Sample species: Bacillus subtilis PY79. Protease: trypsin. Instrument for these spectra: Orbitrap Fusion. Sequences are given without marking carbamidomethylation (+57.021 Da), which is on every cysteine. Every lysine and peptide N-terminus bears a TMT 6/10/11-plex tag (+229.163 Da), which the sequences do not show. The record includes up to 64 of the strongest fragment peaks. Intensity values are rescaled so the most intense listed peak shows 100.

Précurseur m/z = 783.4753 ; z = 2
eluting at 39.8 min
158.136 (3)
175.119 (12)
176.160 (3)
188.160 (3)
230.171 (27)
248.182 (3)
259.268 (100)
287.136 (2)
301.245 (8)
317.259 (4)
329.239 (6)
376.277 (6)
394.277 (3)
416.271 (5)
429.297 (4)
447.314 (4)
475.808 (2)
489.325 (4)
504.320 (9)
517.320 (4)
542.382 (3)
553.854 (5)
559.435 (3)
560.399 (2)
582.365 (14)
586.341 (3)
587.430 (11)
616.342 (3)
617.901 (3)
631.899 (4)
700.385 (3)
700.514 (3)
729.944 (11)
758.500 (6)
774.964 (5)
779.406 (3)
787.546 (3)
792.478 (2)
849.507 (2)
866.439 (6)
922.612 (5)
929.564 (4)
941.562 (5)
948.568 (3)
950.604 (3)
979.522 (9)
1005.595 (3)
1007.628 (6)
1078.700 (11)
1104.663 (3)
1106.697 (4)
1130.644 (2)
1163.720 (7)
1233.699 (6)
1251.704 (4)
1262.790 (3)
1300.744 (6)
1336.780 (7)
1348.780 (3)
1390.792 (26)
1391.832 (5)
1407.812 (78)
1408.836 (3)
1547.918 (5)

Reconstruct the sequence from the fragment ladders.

The precursor m/z of 783.4753 at charge 2+ translates to a neutral mass of 1564.936 Da.

y ladder, starting at 19.018 for water plus a proton, read from the C-terminus:
y1 175.119: +156.101 = R
y(n) 616.342: +441.223 = an unresolved gap
y(n) 779.406: +163.064 = Y
y(n) 866.439: +87.033 = S
y(n) 979.522: +113.083 = L/I
Final y -> MH+: 586.42 = K(+229.16) with the terminal +229.16

b-ion series, N-terminus onward, starting at 1.007 (a proton):
b1 587.430: +586.423 = K(+229.16) with the terminal +229.16
b2 700.514: +113.084 = L/I
b3 787.546: +87.032 = S
b4 950.604: +163.058 = Y
b5 1007.628: +57.024 = G
b6 1106.697: +99.069 = V
b7 1163.720: +57.023 = G
b8 1262.790: +99.070 = V
b9 1391.832: +129.042 = E
From: last b ion; to: whole peptide (MH+ - H2O); difference: 156.10 = R

The peptide in the match is KISYGVGVER, at 1564.934 Da by calculation. These steps cannot tell L from I.

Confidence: 99%
Ions assigned: 230.171 = tag ion; 582.365 = b7^2; 175.119 = y1; 1078.700 = a6; 587.430 = b1; 504.320 = b5^2; 979.522 = y9; 1163.720 = b7; 866.439 = y8; 1007.628 = b5; 922.612 = a4; 1391.832 = b9; 774.964 = precursor-17^2; 553.854 = b6^2; 1106.697 = b6; 631.899 = b8^2; 1262.790 = b8; 779.406 = y7; 616.342 = y6; 559.435 = a1; 700.514 = b2; 950.604 = b4; 787.546 = b3; 287.136 = y2-17